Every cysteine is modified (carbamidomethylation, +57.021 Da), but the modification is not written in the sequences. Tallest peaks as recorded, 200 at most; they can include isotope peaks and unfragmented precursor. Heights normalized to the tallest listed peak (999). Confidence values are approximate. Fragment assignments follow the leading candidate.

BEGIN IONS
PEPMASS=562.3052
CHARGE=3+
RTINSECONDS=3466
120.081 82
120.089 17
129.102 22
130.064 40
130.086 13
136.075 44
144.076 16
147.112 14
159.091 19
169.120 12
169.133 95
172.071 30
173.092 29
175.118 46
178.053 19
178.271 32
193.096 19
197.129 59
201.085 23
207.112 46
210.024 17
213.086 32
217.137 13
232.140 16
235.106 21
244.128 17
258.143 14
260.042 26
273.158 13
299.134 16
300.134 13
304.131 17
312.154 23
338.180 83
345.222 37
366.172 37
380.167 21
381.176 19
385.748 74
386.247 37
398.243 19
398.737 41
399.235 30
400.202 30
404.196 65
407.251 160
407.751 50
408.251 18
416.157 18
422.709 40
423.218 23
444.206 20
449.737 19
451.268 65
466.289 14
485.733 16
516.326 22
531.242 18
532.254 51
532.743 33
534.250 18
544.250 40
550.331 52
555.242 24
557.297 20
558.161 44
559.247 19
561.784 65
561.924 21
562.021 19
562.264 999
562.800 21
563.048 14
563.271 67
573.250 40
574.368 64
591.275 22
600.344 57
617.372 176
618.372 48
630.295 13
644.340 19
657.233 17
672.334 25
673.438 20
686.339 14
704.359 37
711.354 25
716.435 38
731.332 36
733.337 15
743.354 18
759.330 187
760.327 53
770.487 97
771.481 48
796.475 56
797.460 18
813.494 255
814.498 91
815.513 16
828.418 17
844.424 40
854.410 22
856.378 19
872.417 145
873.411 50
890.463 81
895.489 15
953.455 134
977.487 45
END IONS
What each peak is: 159.091 (immonium W); 173.092 (a2); 175.118 (y1); 201.085 (b2); 232.140 (y2); 345.222 (y3); 380.167 (b6 2+); 398.243 (y7-H2O 2+); 398.737 (y7-NH3 2+); 399.235 (y7-NH3 2+ isotope); 407.251 (y7 2+); 407.751 (y7 2+ isotope); 408.251 (y7 2+ 2nd isotope); 444.206 (b4); 516.326 (y4); 555.242 (b5-H2O); 559.247 (internal-DKEW); 573.250 (b5); 600.344 (y5-NH3); 617.372 (y5); 618.372 (y5 isotope); 716.435 (y6); 731.332 (a6); 759.330 (b6); 760.327 (b6 isotope); 796.475 (y7-NH3); 813.494 (y7); 814.498 (y7 isotope); 854.410 (b7-H2O); 872.417 (b7)
Top hit: AEDKEWIPVTK[Carbamyl]LGR
Match confidence: 0.90
Modifications: carbamylation on K11 | Molecular formula: C75H121N21O23 | Explained intensity: 33% | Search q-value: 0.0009 | Taxon: Mus musculus

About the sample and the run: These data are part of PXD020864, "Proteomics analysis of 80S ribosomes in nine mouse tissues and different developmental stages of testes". The specimen is from Mus musculus. Recorded for this sample: material: kidney; time: adult; extract: 80S ribosome (monosome) proteins. The proteins were cleaved with trypsin. The fragmentation method was HCD, and the measurements were made on Orbitrap Fusion Lumos.